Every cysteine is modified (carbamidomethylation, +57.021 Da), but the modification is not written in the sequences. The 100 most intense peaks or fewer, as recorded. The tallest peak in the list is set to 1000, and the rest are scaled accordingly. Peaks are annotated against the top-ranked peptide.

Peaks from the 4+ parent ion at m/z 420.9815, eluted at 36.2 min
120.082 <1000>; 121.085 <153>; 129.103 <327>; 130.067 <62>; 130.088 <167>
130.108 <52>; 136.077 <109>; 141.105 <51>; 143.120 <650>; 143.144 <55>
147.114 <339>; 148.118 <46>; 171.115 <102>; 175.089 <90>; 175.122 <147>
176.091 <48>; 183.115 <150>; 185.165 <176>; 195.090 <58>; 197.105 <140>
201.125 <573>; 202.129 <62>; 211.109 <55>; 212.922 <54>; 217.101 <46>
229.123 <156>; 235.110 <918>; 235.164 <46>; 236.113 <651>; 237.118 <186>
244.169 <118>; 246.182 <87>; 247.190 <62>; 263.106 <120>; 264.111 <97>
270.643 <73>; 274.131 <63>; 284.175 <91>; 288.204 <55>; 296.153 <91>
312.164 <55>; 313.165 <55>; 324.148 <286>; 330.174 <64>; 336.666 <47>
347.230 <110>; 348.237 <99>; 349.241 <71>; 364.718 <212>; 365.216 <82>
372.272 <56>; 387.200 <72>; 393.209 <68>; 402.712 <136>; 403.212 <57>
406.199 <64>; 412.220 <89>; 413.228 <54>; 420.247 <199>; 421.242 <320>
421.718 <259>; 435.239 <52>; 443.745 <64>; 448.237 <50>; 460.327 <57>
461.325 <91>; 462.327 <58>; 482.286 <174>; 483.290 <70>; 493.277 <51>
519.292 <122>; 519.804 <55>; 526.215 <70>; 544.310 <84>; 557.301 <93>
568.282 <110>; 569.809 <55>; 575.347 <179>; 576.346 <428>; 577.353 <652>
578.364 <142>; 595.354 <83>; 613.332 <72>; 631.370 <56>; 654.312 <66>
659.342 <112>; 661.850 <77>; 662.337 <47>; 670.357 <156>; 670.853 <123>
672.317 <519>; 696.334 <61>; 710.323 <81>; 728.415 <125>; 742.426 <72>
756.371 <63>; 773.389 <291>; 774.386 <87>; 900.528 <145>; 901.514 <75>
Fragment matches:
ion	m/z
y1	175.12
y2	288.20
y4	482.29
y6	742.43
y8	900.53
y9 2+	519.29
y10 2+	569.81
y11 2+	613.33
y12 2+	670.36
b2	229.12
y12-NH3 2+	661.85
b2-H2O	211.11
a2	201.13
imm F	120.08
imm F M+1	121.09
a2 M+1	202.13
y4 M+1	483.29
y12 2+ M+1	670.85
Best candidate: IDLNSTHGTFLGHIR
Match probability: 0.99
Also possible: n/a
Modifications: none; Molecular formula: C74H117N23O22; Precursor error: +13.4 ppm; Explained intensity: 22%; Cleavages seen: 10 of 14; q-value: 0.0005; Source protein: Nuclear inhibitor of protein phosphatase 1 (PPP1R8, Q12972); Position in protein: 86-100; Precursor neutral mass: 1679.897 Da; Peptide ends: one end was not made by the enzyme

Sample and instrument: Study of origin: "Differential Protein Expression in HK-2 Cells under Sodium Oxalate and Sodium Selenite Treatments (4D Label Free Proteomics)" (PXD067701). Organism of origin: Homo sapiens. Sample details: strain: HK-2; material: cells. Digest: trypsin. Mass spectrometer Q Exactive, fragmentation HCD.